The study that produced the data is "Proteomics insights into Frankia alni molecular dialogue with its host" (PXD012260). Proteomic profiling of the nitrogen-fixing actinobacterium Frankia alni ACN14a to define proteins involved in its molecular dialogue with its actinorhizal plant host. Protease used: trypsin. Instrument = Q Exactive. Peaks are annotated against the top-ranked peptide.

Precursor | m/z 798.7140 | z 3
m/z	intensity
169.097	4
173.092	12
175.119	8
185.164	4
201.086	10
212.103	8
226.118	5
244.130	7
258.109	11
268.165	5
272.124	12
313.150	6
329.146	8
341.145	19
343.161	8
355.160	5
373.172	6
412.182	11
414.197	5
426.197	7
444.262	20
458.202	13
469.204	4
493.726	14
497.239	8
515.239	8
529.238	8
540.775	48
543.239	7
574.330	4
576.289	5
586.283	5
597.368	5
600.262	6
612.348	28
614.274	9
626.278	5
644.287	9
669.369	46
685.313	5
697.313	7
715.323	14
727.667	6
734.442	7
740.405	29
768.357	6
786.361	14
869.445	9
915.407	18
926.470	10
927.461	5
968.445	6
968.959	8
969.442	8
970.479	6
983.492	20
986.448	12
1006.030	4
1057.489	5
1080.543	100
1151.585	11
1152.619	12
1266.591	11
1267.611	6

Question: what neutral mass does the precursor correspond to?
In daltons, 2393.120, from (m/z − 1.00728) × 3.

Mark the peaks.
175.12 y1; 444.26 y4; 612.35 y6; 669.37 y7; 740.41 y8; 869.45 y9; 926.47 y10; 983.49 y11; 1080.54 y12; 540.78 y12^2; 1151.59 y13; 576.29 y13^2; 173.09 b2; 244.13 b3; 373.17 b4; 515.24 b6; 644.29 b7; 715.32 b8; 786.36 b9; 915.41 b10; 986.45 b11; 1057.49 b12; 226.12 b3-18; 355.16 b4-18; 426.20 b5-18; 497.24 b6-18; 626.28 b7-18; 697.31 b8-18; 768.36 b9-18; 968.45 b11-18; 169.10 int(AP); 201.09 int(AE); 212.10 int(PGG); 258.11 int(AAD); 272.12 int(AAE); 329.15 int(AAAD); 341.15 int(DAPG); 343.16 int(AAEA); 412.18 int(PGGEA); 469.20 int(PGGEAG); 969.44 b11-18 isotope

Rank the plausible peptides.
TAAEAAEAAEAAADAPGGEAGPAPTAR
Confidence: very high

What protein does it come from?
Aminoglycoside phospho-transferase (FRAAL5493, Q0REI4), residues 2 to 28.

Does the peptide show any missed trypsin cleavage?
No missed cleavages.